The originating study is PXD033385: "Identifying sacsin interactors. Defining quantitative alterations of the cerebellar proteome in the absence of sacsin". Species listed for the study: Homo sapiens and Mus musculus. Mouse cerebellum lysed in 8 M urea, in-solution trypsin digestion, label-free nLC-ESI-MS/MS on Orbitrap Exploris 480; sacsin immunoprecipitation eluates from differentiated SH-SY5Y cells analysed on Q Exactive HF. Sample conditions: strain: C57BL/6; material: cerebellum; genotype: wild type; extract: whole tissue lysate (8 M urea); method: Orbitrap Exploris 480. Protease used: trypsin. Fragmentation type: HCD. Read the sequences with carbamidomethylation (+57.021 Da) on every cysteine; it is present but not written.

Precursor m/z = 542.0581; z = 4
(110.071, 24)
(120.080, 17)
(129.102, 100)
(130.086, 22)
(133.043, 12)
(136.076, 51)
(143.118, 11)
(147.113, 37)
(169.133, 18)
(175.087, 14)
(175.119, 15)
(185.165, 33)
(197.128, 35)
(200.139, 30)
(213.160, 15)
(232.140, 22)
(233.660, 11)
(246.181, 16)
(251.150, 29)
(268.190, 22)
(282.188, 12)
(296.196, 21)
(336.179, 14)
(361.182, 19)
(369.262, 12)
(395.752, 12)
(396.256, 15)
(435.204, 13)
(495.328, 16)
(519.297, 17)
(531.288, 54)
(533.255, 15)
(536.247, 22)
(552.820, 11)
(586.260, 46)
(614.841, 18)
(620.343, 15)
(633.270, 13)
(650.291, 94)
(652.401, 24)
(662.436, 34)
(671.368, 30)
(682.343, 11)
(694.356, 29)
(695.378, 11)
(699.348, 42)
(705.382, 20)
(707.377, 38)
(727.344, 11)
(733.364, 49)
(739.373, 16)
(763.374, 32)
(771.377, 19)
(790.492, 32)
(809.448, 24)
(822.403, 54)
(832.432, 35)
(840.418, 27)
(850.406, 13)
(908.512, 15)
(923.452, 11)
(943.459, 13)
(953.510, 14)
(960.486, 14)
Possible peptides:
- AKPVVPNKIEINVLNTCQK [almost certain, 99%]
Modifications: only the fixed ones; Calculated mass: 2164.2038 Da; Bonds covered: 8 of 18; From protein: MAP7 domain-containing protein 2 (Map7d2, A2AG50); Location: 628-646; Order not shown by the fragments: A1-K2, P3-V4, P6-V13, C17-Q18
Fragment annotation: 129.102 -> y1-H2O; 130.086 -> y1-NH3; 133.043 -> imm. C(cam); 147.113 -> y1; 200.139 -> b2; 296.196 -> internal PVV; 396.256 -> b4; 435.204 -> y3; 495.328 -> b5; 536.247 -> y4; 633.270 -> y5-NH3; 650.291 -> y5; 763.374 -> y6